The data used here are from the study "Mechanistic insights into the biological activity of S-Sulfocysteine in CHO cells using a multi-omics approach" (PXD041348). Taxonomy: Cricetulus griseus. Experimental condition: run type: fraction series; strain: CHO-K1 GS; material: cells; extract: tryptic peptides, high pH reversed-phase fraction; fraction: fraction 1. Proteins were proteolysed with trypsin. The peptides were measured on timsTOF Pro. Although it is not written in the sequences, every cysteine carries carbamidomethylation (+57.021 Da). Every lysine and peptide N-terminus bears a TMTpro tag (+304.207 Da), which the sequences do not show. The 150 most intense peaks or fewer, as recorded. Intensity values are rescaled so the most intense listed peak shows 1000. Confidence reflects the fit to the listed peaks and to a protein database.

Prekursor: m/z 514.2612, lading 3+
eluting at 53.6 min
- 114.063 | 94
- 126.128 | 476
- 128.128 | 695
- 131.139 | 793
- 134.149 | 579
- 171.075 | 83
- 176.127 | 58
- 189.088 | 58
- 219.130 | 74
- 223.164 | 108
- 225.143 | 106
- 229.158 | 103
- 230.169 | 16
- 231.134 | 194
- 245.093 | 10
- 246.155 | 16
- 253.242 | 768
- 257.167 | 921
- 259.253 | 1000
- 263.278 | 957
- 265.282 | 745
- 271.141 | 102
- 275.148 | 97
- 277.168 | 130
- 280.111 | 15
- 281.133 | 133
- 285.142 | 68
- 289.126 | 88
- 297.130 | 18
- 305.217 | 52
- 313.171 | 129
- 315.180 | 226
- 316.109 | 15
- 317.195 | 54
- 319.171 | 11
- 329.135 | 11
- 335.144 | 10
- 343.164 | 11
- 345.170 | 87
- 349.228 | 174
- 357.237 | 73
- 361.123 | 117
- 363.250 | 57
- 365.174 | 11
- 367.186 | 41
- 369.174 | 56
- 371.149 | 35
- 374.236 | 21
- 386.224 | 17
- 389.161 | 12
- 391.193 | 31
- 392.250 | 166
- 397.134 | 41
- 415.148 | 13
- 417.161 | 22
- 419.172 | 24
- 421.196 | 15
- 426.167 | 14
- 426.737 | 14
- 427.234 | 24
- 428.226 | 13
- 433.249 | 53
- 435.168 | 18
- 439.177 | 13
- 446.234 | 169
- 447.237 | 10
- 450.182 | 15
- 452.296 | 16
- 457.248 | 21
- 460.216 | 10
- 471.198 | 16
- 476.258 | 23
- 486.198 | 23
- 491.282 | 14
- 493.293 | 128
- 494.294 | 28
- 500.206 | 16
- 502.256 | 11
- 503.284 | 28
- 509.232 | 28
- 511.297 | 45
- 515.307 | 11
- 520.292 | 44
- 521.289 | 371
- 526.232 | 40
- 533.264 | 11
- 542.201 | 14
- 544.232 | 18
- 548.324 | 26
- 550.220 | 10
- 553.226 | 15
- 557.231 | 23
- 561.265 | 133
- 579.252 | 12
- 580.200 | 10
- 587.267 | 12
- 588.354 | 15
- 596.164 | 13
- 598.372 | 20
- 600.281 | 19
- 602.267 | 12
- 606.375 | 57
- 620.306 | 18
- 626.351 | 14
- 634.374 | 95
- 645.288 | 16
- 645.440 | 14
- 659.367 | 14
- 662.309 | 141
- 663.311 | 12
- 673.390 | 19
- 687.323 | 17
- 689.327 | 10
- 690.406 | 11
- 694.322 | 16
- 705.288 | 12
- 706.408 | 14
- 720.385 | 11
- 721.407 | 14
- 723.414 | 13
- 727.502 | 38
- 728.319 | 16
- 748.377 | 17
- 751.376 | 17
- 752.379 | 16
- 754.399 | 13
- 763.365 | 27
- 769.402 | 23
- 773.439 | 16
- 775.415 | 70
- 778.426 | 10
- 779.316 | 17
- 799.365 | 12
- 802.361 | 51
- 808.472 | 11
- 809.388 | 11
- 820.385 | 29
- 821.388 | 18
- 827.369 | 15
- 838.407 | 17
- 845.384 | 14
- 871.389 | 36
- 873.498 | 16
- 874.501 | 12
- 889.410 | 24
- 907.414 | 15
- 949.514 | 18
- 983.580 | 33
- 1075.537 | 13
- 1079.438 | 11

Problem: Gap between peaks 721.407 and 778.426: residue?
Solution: Delta = 57.019; match: glycine (G) (residue mass 57.021).

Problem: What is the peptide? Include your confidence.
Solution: SELSGTTDEAAR
Conf.: 0.99

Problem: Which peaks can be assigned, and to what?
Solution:
126.128 → tag reporter
128.128 → tag reporter
131.139 → tag reporter
134.149 → tag reporter
246.155 → y(2)
281.133 → y(5)²⁺
305.217 → tag ion
317.195 → y(3)
392.250 → b(1)
428.226 → y(4)-H2O
446.234 → y(4)
447.237 → y(4)+i
493.293 → a(2)
494.294 → a(2)+i
503.284 → b(2)-H2O
521.289 → b(2)
544.232 → y(5)-NH3
561.265 → y(5)
606.375 → a(3)
634.374 → b(3)
645.288 → y(6)-NH3
662.309 → y(6)
663.311 → y(6)+i
721.407 → b(4)
763.365 → y(7)
778.426 → b(5)
802.361 → y(8)-H2O
820.385 → y(8)
821.388 → y(8)+i
889.410 → y(9)-H2O
907.414 → y(9)

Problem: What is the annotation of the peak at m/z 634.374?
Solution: Ion: b(3). m/z: 634.374. Corresponds to the first 3 residues (SEL), charge 1+.